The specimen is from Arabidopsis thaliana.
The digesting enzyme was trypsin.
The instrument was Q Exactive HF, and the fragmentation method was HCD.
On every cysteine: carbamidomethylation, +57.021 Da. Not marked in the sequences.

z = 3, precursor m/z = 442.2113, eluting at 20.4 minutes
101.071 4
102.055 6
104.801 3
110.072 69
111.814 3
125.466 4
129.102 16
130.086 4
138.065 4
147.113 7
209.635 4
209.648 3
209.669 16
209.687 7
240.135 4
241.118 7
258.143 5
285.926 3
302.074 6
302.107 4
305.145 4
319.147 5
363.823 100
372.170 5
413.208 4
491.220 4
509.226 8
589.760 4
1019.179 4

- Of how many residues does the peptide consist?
  10 residues.

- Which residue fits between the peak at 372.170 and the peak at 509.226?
  They sit 137.056 apart, and that matches histidine (H) (residue mass 137.059).

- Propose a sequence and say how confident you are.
  1) HSFHQFQHEK: firm, 99%

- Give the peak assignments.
  - y1+, 147.11
- b3+, 372.17
- b4+, 509.23
- b5++, 319.15
- b9++, 589.76
- y1-H2O+, 129.10
- y1-NH3+, 130.09
- y2-H2O+, 258.14
- b4-H2O+, 491.22
- imm Q, 101.07
- imm E, 102.06
- imm H, 110.07

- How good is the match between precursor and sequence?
  Calc. m/z 442.2109, error +0.9 ppm.

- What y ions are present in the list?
  y1.

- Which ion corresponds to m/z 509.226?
  The identity of the m/z 509.226 peak is b4+: the first 4 residues (HSFH), charge 1+.

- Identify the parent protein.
  DExH-box ATP-dependent RNA helicase DExH10 (HEN2, Q9ZVW2), residues 539 to 548; the same sequence is also encoded elsewhere (other genes: 1).